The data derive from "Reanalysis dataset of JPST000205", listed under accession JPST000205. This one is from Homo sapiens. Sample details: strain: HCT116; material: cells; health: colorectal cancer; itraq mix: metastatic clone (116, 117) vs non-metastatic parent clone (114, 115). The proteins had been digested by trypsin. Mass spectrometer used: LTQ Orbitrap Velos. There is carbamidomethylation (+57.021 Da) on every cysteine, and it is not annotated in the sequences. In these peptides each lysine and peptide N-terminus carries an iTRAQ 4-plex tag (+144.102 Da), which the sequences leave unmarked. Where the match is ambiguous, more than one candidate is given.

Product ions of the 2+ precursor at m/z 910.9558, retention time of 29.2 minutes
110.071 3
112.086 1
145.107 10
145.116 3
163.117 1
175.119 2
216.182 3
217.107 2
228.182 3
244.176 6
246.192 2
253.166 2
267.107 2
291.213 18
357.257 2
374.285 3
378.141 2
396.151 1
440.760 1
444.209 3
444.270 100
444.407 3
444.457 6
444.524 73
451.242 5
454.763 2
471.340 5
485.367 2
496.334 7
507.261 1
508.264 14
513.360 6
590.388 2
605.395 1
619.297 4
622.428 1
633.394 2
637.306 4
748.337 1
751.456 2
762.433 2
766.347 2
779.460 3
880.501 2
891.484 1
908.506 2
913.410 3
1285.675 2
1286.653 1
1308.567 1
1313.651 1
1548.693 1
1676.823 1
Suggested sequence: VLRHEEFEEGCK
Reliability: secure, 99%
PTMs: only the fixed ones | Theoretical neutral mass: 1819.9131 Da | Precursor error: -8.8 ppm | Share of listed intensity explained: 33% | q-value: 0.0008 | Neutral mass: 1819.897 Da | Order not fixed by the main ion series: H4-E5
What each peak is: 291.21 y1, 451.24 y2, 508.26 y3, 637.31 y4, 766.35 y5, 913.41 y6, 1308.57 y9, 244.18 b1, 357.26 b2, 513.36 b3, 779.46 b5, 908.51 b6, 1313.65 b9, 619.30 y4-18, 748.34 y5-18, 496.33 b3-17, 633.39 b4-17, 762.43 b5-17, 216.18 a1, 485.37 a3, 751.46 a5, 880.50 a6, 1285.68 a9, 378.14 internal HEE-18, 396.15 internal HEE, 110.07 Imm-H, 112.09 Imm-R-17, 145.11 tag ion